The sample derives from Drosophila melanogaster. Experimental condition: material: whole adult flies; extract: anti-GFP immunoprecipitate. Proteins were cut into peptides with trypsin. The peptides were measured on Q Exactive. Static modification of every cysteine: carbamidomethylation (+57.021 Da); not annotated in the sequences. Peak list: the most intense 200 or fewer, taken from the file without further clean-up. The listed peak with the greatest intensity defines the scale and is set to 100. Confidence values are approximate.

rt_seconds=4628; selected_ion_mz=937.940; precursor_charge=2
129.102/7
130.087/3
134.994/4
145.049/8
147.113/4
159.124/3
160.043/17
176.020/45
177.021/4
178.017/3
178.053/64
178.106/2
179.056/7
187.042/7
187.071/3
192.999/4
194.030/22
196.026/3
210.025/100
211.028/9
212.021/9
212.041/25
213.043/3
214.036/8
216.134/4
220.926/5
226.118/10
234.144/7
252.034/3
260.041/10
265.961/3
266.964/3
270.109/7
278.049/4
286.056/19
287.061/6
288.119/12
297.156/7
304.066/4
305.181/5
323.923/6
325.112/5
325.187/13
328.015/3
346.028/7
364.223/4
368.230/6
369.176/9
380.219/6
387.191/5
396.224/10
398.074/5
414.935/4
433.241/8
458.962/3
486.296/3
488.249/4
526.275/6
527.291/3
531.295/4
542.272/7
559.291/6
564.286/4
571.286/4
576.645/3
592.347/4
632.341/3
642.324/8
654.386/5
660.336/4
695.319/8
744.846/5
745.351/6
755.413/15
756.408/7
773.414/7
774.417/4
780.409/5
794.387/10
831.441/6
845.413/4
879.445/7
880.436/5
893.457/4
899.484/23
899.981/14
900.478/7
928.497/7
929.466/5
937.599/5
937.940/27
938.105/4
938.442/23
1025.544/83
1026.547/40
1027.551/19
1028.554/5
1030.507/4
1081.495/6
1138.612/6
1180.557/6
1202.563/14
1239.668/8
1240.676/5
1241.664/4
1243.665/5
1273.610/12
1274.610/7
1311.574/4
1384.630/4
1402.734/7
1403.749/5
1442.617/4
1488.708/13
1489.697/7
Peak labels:
147.113: y1
234.144: y2
305.181: y3
433.241: y5
564.286: y6
695.319: y7
794.387: y8
893.457: y9
1030.507: y10
1202.563: y12
1273.610: y13
1488.708: y15
744.846: y15²⁺
880.436: y18²⁺
187.071: b2
288.119: b3
387.191: b4
1081.495: b11
1180.557: b12
1442.617: b14
129.102: y1-H2O
130.087: y1-NH3
216.134: y2-H2O
1384.630: y14-NH3
270.109: b3-H2O
369.176: b4-H2O
937.940: precursor²⁺
745.351: y15²⁺+i
938.442: precursor²⁺+i
1274.610: y13+i
Assignment: DATVSQAGDHVVMMGAASK [0.99]
Chemical formula: C76H127N23O28S2
Calculated monoisotopic mass: 1873.8662 Da
Matched intensity: 21%
Backbone bonds with an ion: 15 of 18
Precursor neutral mass: 1873.865 Da
Order not shown by the fragments: S5-Q6, G8-D9, G15-A16